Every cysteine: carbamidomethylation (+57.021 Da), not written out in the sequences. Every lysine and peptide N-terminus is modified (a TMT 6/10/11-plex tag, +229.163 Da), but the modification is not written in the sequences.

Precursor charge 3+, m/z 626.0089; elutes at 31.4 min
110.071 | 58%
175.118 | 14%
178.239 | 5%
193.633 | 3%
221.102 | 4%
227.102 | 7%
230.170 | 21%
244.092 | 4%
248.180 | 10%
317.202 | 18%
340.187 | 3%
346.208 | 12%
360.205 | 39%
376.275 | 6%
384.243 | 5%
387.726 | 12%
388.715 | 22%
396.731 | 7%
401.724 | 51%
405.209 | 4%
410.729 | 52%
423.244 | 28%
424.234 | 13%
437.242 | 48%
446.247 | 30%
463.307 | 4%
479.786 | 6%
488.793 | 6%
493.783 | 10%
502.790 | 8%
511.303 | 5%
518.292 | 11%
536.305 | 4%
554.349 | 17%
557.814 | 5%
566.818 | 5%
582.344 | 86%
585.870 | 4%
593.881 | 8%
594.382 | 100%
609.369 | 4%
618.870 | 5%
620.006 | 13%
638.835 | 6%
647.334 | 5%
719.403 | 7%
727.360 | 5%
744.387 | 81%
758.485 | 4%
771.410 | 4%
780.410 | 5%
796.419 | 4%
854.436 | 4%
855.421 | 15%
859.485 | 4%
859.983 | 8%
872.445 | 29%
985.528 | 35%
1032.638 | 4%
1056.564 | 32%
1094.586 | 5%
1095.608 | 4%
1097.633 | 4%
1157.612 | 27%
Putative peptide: SPPAHTAIQPELTER
Confidence: high
Mods: only the fixed ones
Molecular formula: C79[13C]4H135N22[15N]O26
Theoretical neutral mass: 1875.0053 Da
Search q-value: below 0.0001
Organism: Felis catus
Measured neutral mass: 1875.005 Da
Order not fixed by the main ion series: T13-E14
Assigned peaks:
- y1 +R, 175.118
- y3 +TE, 405.209
- y4 +L, 518.292
- y5 +E, 647.334
- y6 +P, 744.387
- y7 +Q, 872.445
- y8 +I, 985.528
- y9 +A, 1056.564
- y10 +T, 1157.612
- y14^2+, 780.410
- b1 +S, 317.202
- b3 +PP, 511.303
- b4 +A, 582.344
- b5 +H, 719.403
- b5^2+, 360.205
- b6^2+ +T, 410.729
- b7^2+ +A, 446.247
- b8^2+ +I, 502.790
- b9^2+ +Q, 566.818
- y6-NH3, 727.360
- y7-H2O, 854.436
- y7-NH3, 855.421
- y11-H2O^2+, 638.835
- y14-H2O^2+, 771.410
- b6-H2O^2+, 401.724
- b7-H2O^2+, 437.242
- b8-H2O^2+, 493.783
- b9-H2O^2+, 557.814
- a4, 554.349
- parent-H2O^3+, 620.006
- int(PE), 227.102
- int(PEL), 340.187
- immonium H, 110.071
- tag ion, 230.170

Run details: Source organism: Felis catus. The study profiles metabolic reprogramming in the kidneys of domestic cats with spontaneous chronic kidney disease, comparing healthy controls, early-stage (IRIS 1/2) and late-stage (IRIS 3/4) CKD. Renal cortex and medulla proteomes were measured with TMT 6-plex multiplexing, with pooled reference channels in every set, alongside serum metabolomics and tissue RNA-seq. The sample: material: kidney cortex. The protease here was trypsin. Instrument of acquisition: Orbitrap Fusion Lumos.